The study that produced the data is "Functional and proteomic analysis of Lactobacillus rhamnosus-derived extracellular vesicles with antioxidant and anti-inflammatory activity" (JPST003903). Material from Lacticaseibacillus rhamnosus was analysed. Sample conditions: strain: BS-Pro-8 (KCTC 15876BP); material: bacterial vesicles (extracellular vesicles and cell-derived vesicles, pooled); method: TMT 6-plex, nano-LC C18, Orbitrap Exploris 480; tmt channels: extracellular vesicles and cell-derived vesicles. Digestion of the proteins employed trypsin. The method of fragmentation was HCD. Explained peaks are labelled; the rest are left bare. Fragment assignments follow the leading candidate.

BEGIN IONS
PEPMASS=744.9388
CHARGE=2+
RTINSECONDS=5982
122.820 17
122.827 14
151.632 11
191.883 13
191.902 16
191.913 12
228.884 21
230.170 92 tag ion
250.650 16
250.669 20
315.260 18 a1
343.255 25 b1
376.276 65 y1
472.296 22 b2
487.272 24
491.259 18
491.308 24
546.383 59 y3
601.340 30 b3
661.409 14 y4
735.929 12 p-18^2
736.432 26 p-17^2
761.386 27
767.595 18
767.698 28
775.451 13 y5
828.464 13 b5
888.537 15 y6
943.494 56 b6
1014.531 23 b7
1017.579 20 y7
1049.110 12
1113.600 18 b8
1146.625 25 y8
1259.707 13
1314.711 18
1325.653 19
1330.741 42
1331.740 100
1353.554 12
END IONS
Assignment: [TMT6plex]-LQ[Deamidated]ELNDAVK[TMT6plex] (prob. 99%)
Cleavages seen: 8 of 8
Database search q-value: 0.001
Observed mass: 1487.863 Da
Residues the ladder does not order: none